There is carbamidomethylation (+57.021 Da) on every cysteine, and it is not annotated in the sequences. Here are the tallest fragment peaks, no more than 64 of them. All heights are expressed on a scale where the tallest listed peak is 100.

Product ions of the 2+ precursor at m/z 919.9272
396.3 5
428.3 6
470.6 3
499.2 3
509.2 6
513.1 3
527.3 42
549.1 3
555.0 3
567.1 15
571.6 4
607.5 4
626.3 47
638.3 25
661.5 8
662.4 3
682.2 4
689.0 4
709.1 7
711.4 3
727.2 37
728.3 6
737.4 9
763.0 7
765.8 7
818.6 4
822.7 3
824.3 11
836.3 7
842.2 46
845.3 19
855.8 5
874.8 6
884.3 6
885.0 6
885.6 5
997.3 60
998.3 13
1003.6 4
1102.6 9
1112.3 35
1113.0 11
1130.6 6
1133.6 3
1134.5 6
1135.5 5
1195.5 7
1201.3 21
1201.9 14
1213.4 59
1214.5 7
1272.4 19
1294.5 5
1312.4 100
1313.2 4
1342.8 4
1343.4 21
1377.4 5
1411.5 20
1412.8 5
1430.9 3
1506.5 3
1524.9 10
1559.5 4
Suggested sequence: AGGEIVVTDPYVAASDGSM
P(correct): 99%
Other contenders: none
PTMs: none
Molecular formula: C78H123N19O30S
Calculated mass: 1837.8404 Da
Share of listed intensity explained: 77%
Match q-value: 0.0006
Taxon: Bacillus subtilis
Peptide ends: one end was not made by the enzyme
Residues whose order the peaks leave open: A1-E4, P10-Y11, S15-M19
Peak assignments: {"y13": 1312.4, "y10": 997.3, "y12": 1213.4, "b7": 626.3, "b9": 842.2, "b6": 527.3, "b8": 727.2, "y11": 1112.3, "y7": 638.3, "b12": 1201.3, "b14": 1343.4, "y14": 1411.5, "b13": 1272.4, "y6": 567.1, "y10 13C": 998.3, "b9-H2O": 824.3, "y15": 1524.9, "y8": 737.4, "b11": 1102.6, "y12 13C": 1214.5, "y12-H2O": 1195.5, "b6-H2O": 509.2, "b5": 428.3, "b8 13C": 728.3, "b15-H2O": 1412.8, "y13-H2O": 1294.5, "y13 13C": 1313.2, "a6": 499.2, "y6-H2O": 549.1, "y15-H2O": 1506.5}

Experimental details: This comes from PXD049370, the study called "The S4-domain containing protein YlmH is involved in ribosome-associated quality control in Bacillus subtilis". The sample material stems from Bacillus subtilis subsp. subtilis str. 168. Experimental condition: strain: 168; material: cells; medium: LB; extract: anti-FLAG affinity pull-down, in-gel tryptic digest. The sample was digested using trypsin. The instrument used was Q Exactive Plus. Low-resolution MS/MS; allow 0.5 m/z on fragment masses.